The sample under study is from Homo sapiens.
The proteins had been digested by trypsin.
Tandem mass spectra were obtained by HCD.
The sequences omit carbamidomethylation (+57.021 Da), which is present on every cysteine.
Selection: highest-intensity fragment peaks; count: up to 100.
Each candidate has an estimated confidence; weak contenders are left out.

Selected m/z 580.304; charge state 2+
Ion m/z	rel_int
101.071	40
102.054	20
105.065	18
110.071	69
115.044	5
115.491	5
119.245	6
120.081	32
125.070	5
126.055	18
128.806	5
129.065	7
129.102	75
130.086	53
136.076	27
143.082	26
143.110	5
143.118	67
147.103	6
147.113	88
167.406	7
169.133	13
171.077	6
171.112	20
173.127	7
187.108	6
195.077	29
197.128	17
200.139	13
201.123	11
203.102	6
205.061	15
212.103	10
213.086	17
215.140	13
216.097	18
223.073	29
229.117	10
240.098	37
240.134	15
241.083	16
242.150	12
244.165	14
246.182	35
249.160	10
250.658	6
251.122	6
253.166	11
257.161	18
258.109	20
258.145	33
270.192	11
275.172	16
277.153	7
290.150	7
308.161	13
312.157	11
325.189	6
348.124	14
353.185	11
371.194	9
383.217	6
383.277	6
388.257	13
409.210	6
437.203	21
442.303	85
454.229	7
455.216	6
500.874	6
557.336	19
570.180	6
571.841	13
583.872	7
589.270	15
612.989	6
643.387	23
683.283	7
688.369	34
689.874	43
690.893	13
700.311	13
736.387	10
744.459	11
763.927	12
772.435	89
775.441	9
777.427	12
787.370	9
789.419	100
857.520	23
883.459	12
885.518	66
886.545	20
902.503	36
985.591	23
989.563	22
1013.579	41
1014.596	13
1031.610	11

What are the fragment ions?
mz,ion
147.11,y1+
246.18,y2+
442.30,y4+
557.34,y5+
688.37,y6+
789.42,y7+
902.50,y8+
171.08,b1+
258.11,b2+
371.19,b3+
129.10,y1-H2O+
130.09,y1-NH3+
240.10,b2-H2O+
241.08,b2-NH3+
353.19,b3-H2O+
454.23,b4-H2O+
455.22,b4-NH3+
143.08,a1+
312.16,internal DPV
348.12,internal TMD
101.07,Q immonium

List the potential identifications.
[Acetyl]-QSLTMDPVVK (99%)

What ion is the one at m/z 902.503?
m/z 902.503, ion y8+, the last 8 residues (LTMDPVVK), charge 1+.

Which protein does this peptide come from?
Heat shock 70 kDa protein 4 (HSPA4, P34932), residues 755 to 764.

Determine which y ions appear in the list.
y1, y2, y4, y5, y6, y7 and y8.

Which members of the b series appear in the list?
b1, b2 and b3.